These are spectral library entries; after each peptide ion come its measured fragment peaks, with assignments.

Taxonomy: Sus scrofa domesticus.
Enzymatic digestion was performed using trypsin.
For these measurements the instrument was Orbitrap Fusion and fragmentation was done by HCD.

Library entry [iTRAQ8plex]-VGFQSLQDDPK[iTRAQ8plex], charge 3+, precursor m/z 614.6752
110.071 = 8
139.087 = 8
141.066 = 8
141.093 = 17
143.101 = 12
147.110 = 17
159.104 = 6
173.129 = 10
175.120 = 7
198.088 = 11
201.181 = 17
203.184 = 25
205.191 = 10
219.191 = 15
221.194 = 23
223.201 = 8
256.093 = 12
274.687 = 25 y2(2+)
305.208 = 22 intact tag
371.120 = 19
403.227 = 11
404.277 = 47 b1
412.232 = 7
418.293 = 10
451.314 = 48 y1
461.298 = 47 b2
508.336 = 6
548.366 = 100 y2
580.372 = 14 a3
605.390 = 12
608.367 = 31 b3
618.373 = 12
620.352 = 10
620.853 = 22
736.425 = 22 b4
778.422 = 7 y4
805.447 = 29 b5-H2O
823.457 = 22 b5
936.516 = 8
943.540 = 8
Match probability: 0.99

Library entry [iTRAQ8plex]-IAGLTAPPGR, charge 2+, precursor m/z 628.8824
110.072 = 100
136.076 = 18
139.087 = 23
141.093 = 27
143.102 = 29
145.100 = 13
147.111 = 23
149.117 = 16
157.097 = 17
158.081 = 13
159.104 = 26
161.111 = 15
163.111 = 15
175.119 = 55 y1
201.181 = 32
203.184 = 40
205.191 = 26
219.192 = 19
221.195 = 24
223.201 = 16
288.203 = 28
303.193 = 19
304.227 = 13
305.207 = 38
366.216 = 18
376.244 = 15
390.297 = 15
409.220 = 41 y4-NH3
418.292 = 66
426.247 = 37 y4
451.315 = 30
497.286 = 14 y5
598.329 = 13 y6
605.392 = 12
647.359 = 15
706.360 = 24
768.438 = 23 y8
839.475 = 57 y9
841.427 = 12
952.560 = 60
Match probability: 0.99

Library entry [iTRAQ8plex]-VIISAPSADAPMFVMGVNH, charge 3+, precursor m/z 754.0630
110.072 = 17 immonium H
131.090 = 18
133.090 = 27
136.076 = 15
141.093 = 12
143.101 = 11
147.110 = 13
153.103 = 14
156.077 = 29 y1
157.097 = 12 int GV
159.092 = 18
185.093 = 13 int PS
201.106 = 23 int PM-CO
203.184 = 18
221.194 = 13
229.101 = 24 int PM
238.119 = 13
248.151 = 16
250.151 = 44
253.094 = 12 y2-NH3
270.120 = 31 y2
305.207 = 22
350.237 = 13
371.156 = 51 int PSAD
376.170 = 18 int PMF
404.276 = 100 b1
420.235 = 17
426.210 = 21 y4
442.193 = 13 int PSADA
451.313 = 24
517.361 = 71 b2
557.251 = 21 y5
630.444 = 36 b3
699.466 = 34 b4-H2O
717.479 = 23 b4
770.504 = 26 b5-H2O
788.514 = 32 b5
803.389 = 13 y7
975.553 = 17
976.050 = 22
Match probability: 0.99